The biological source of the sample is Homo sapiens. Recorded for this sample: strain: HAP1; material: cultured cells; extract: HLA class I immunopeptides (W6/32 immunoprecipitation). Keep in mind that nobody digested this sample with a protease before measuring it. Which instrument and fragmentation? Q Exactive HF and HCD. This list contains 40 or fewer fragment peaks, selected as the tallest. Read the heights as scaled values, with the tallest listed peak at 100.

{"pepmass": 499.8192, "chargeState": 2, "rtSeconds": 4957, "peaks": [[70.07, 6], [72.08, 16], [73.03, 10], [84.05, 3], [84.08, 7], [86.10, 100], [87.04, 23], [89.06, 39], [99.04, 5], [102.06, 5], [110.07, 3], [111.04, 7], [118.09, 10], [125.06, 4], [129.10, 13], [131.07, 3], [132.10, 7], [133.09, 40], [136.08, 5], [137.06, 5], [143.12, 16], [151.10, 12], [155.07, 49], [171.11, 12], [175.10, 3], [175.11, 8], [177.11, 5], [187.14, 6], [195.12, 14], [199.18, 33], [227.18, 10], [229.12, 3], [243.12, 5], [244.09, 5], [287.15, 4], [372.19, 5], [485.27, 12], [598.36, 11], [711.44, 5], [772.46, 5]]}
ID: LLENKIGVL 0.65 / IGSVLGALIGV 0.05
The evidence is split between these peptides.
Precursor neutral mass: 997.624 Da
Interpreted peaks, taking the likeliest candidate:
- y1, 132.10
- y7, 772.46
- b2, 227.18
- b5, 598.36
- b6, 711.44
- a2, 199.18
- internal-ENK, 372.19
- internal-LENK, 485.27
- V immonium, 72.08
- E-H2O immonium, 84.05
- K-NH3 immonium, 84.08
- L/I immonium, 86.10
- E immonium, 102.06